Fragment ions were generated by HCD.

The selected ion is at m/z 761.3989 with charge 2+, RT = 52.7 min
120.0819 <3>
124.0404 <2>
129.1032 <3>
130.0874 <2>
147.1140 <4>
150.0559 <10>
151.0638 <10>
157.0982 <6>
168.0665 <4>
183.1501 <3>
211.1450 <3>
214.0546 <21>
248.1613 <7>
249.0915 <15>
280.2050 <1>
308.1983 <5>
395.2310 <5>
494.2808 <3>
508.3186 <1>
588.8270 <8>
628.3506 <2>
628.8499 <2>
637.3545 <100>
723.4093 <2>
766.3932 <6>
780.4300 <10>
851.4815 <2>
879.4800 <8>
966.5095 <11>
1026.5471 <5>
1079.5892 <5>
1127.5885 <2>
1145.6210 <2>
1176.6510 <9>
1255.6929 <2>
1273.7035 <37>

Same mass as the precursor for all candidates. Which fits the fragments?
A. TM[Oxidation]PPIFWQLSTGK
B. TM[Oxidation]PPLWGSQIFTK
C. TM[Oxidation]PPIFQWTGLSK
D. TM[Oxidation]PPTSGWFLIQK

Best fit: B
Matching b and y ions: 8 for A, 13 for B, 8 for C and 7 for D.

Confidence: 99%
Ion assignments: 147.1140 = y1; 248.1613 = y2; 395.2310 = y3; 508.3186 = y4; 723.4093 = y6; 780.4300 = y7; 966.5095 = y8; 1079.5892 = y9; 1176.6510 = y10; 588.8270 = y10++; 1273.7035 = y11; 637.3545 = y11++; 249.0915 = b2; 129.1032 = y1-H2O; 130.0874 = y1-NH3; 1255.6929 = y11-H2O; 628.3506 = y11-H2O++; 183.1501 = internal-PL-CO; 211.1450 = internal-PL; 308.1983 = internal-PPL; 494.2808 = internal-PPLW; 120.0819 = F immonium; 628.8499 = y11-H2O++ M+1